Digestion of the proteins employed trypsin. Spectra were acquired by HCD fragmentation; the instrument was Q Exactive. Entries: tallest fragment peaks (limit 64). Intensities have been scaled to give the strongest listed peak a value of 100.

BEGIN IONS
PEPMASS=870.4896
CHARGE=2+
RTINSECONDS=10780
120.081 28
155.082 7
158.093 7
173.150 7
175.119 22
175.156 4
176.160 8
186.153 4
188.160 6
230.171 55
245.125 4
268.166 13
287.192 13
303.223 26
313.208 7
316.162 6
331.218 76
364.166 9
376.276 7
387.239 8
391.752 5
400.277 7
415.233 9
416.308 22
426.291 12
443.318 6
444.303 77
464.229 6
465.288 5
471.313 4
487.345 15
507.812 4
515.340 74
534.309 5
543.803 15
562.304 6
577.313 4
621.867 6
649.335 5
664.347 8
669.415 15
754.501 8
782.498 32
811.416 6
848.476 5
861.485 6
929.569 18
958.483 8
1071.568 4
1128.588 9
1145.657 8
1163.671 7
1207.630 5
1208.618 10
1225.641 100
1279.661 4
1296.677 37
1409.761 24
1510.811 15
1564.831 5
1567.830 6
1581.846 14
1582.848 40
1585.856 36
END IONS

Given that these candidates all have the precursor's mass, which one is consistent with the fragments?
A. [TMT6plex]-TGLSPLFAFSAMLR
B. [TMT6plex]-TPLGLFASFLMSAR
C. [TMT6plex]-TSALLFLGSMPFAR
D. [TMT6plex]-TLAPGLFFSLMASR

Answer: D ([TMT6plex]-TLAPGLFFSLMASR). Series b and y, matched ions: 5 for A, 8 for B, 3 for C and 18 for D.

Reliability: confident
Labelled peaks: [(120.081, "imm. F"), (155.082, "int PG"), (158.093, "y1-NH3"), (175.119, "y1"), (230.171, "tag ion"), (245.125, "y2-NH3"), (268.166, "int PGL"), (303.223, "a1"), (316.162, "y3-NH3"), (331.218, "b1"), (415.233, "int PGLF"), (416.308, "a2"), (426.291, "b2-H2O"), (444.303, "b2"), (464.229, "y4"), (487.345, "a3"), (515.340, "b3"), (562.304, "int PGLFF"), (577.313, "y5"), (649.335, "int PGLFFS"), (664.347, "y6"), (669.415, "b5"), (754.501, "a6"), (782.498, "b6"), (811.416, "y7"), (861.485, "prec-H2O(2+)"), (929.569, "b7"), (958.483, "y8"), (1071.568, "y9"), (1128.588, "y10"), (1145.657, "b9-H2O"), (1163.671, "b9"), (1207.630, "y11-H2O"), (1208.618, "y11-NH3"), (1225.641, "y11"), (1279.661, "y12-NH3"), (1296.677, "y12"), (1409.761, "y13")]